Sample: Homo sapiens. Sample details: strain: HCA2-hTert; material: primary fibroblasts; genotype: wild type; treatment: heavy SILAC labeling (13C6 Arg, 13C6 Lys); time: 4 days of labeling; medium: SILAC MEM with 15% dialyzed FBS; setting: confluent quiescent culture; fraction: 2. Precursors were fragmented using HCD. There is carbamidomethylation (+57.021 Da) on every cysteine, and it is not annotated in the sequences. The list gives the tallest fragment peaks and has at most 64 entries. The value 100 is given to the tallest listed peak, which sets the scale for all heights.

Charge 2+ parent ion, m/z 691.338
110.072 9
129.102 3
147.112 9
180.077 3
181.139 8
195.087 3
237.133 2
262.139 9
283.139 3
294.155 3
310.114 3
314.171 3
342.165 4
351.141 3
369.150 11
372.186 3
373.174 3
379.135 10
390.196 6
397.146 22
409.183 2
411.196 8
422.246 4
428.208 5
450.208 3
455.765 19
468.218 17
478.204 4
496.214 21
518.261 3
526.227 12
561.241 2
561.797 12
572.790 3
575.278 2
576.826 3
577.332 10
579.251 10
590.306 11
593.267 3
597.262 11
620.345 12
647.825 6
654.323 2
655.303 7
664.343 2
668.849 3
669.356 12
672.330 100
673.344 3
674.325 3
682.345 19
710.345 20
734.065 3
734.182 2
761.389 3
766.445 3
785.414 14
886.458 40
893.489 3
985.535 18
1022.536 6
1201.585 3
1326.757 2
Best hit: SN[Deamidated]GHVTIPGQQDK 99%
Modified residues: deamidation on N2
Intensity explained: 73%
Taxon: Homo sapiens
Order taken from the database: none
Fragment assignments: 110.072 immonium H; 129.102 y_1-H2O; 147.112 y_1; 195.087 GH internal; 237.133 HV internal; 262.139 y_2; 283.139 PGQ internal; 294.155 GHV internal; 310.114 N[Deamidated]GH internal; 369.150 a_4; 372.186 y_3-H2O; 373.174 y_3-NH3; 379.135 b_4-H2O; 390.196 y_3; 397.146 b_4; 409.183 N[Deamidated]GHV internal; 411.196 PGQQ internal; 468.218 a_5; 478.204 b_5-H2O; 496.214 b_5; 518.261 y_4; 526.227 PGQQD internal; 561.797 y_10²⁺; 575.278 y_5; 579.251 b_6-H2O; 590.306 y_11²⁺; 597.262 b_6; 647.825 y_12²⁺; 654.323 y_6-H2O; 655.303 y_6-NH3; 672.330 y_6; 710.345 b_7; 785.414 y_7; 886.458 y_8; 985.535 y_9